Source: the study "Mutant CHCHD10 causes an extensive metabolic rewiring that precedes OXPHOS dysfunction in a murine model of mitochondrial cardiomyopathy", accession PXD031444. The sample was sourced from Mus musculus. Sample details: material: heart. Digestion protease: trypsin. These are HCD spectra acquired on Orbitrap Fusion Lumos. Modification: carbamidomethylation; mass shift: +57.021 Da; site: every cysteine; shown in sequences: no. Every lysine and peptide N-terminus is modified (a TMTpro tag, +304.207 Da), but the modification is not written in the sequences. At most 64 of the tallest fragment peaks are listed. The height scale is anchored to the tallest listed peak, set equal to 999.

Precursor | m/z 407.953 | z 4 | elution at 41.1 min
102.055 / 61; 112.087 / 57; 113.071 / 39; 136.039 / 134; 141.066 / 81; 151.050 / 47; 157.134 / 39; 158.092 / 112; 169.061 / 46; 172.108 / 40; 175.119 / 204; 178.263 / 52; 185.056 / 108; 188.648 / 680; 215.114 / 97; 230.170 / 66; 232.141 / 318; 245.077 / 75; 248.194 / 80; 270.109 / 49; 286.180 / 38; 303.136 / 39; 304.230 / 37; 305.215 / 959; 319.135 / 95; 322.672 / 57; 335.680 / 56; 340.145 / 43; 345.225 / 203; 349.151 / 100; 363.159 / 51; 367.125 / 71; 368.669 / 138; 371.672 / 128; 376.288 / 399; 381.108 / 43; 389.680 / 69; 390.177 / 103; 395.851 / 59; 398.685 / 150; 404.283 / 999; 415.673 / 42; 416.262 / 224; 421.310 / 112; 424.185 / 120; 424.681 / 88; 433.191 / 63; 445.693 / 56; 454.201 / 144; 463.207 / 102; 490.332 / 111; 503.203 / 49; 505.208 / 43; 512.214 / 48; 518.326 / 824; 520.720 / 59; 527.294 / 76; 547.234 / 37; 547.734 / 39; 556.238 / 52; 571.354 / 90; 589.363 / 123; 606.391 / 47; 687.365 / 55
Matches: no confident match
Measured neutral mass: 1627.783 Da